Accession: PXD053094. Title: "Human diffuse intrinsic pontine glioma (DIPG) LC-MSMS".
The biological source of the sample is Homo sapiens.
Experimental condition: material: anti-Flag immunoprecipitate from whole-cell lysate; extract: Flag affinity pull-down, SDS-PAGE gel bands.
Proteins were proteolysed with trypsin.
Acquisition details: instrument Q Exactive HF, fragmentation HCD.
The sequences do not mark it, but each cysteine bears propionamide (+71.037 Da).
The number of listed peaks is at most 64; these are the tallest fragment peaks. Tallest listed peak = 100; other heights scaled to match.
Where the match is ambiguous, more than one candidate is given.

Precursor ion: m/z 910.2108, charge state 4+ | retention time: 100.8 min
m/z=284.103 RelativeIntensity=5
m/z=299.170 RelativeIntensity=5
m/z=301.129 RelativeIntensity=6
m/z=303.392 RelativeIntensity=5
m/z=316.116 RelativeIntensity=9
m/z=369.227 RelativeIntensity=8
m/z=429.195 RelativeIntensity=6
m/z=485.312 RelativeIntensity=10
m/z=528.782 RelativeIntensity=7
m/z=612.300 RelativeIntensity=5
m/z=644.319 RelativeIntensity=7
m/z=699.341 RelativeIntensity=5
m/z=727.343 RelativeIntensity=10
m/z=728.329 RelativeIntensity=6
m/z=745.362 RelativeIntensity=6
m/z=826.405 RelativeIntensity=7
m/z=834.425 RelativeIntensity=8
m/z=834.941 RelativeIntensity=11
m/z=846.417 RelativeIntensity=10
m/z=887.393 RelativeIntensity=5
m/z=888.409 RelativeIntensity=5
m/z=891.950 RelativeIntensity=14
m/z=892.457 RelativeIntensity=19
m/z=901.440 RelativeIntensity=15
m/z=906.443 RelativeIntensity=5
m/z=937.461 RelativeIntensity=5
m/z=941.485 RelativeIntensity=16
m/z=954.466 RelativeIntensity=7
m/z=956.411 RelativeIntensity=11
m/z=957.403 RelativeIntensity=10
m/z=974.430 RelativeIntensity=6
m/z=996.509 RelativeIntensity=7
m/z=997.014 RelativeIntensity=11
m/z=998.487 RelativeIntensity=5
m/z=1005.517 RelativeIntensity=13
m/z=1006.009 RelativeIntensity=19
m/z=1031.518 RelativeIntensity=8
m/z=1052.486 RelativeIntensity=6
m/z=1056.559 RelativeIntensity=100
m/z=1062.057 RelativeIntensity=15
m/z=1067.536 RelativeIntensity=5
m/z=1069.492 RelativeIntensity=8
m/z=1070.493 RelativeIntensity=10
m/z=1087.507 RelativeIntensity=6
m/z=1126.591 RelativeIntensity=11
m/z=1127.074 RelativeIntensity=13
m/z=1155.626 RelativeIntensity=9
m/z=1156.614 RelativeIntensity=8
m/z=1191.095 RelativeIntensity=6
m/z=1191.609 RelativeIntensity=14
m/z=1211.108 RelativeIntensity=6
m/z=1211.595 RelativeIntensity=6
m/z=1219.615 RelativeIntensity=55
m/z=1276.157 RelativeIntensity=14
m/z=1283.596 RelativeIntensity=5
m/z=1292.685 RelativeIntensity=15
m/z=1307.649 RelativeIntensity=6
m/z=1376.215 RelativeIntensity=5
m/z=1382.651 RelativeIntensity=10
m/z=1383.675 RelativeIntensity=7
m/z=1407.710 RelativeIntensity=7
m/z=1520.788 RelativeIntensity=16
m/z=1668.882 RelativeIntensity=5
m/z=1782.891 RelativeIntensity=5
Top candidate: LDWNTDAASLIGEELQVDFLDHVPLTTHNFAR, 99%
Modifications: none
Formula: C163H245N43O52
Theoretical neutral mass: 3636.7849 Da
Backbone bonds with an ion: 19 of 31
Source protein: RAF proto-oncogene serine/threonine-protein kinase (RAF1, P04049)
Precursor neutral mass: 3636.814 Da
Residues whose order the peaks leave open: L1-A8, P24-L25, H28-R32
Assignments:
mz,ion
1056.559,y9
1219.615,y21^2
892.457,y15^2+i
941.485,y16^2
1520.788,y13
1292.685,y11
1062.057,y18^2
891.950,y15^2
1276.157,y22^2
1005.517,y17^2
997.014,y17-17^2
956.411,b9-18
1126.591,y19^2
957.403,b9-17
846.417,y7
1070.493,b10-17
1155.626,y10
316.116,int(GEE)
834.425,y14^2
1069.492,b10-18
996.509,y17-18^2
1407.710,y12
528.782,y9^2
644.319,y5
1211.108,y21-17^2
745.362,y6
301.129,int(WN)
1191.095,y20^2
974.430,b9
1087.507,b10
429.195,int(IGEE)
1782.891,y15
1376.215,y24^2
887.393,b8